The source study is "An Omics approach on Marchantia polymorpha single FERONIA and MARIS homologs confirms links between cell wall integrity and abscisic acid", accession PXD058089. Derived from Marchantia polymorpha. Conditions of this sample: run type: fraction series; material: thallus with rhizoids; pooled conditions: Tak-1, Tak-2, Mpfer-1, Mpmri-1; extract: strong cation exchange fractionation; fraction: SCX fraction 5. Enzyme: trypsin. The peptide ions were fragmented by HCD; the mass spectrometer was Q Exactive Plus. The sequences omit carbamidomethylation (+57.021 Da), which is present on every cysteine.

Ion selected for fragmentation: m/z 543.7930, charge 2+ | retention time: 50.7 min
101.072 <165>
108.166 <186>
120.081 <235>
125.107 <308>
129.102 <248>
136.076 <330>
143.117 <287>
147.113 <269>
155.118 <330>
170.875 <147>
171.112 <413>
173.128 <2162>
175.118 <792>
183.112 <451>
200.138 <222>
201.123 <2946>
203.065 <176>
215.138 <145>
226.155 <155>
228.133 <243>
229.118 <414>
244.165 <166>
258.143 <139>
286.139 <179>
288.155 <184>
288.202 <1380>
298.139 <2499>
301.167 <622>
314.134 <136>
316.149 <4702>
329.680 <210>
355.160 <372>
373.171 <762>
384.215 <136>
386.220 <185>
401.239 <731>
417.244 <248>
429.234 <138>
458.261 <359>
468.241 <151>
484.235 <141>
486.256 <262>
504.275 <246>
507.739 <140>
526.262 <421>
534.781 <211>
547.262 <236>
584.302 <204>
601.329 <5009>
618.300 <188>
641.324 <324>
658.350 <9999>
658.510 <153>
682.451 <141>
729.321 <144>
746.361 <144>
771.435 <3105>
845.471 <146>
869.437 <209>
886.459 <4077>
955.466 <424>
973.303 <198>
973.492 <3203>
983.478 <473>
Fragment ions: y(1)+ 175.118, y(2)+ 288.202, y(3)+ 417.244, y(4)+ 504.275, y(5)+ 601.329, y(5)++ 301.167, y(6)+ 658.350, y(6)++ 329.680, y(7)+ 771.435, y(7)++ 386.220, y(8)+ 886.459, y(9)+ 973.492, b(2)+ 201.123, b(3)+ 316.149, b(4)+ 429.234, b(5)+ 486.256, y(5)-NH3+ 584.302, y(6)-NH3+ 641.324, y(8)-NH3+ 869.437, b(2)-H2O+ 183.112, b(3)-H2O+ 298.139, b(5)-H2O+ 468.241, a(2)+ 173.128, a(3)+ 288.155, a(4)+ 401.239, a(5)+ 458.261, parent-H2O++ 534.781, int(LG-CO) 143.117, int(LG) 171.112, int(SD) 203.065, int(DL) 229.118, int(DLG) 286.139, int(PSE) 314.134, int(SDLG) 373.171
Best candidate: LSDLGPSEIR - confident
Modified residues: none
Chemical formula: C46H79N13O17
Calculated mass: 1085.5717 Da
Intensity explained: 87%
Cleavages seen: 9 of 9
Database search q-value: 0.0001
Precursor neutral mass: 1085.571 Da
Residues the ladder does not order: none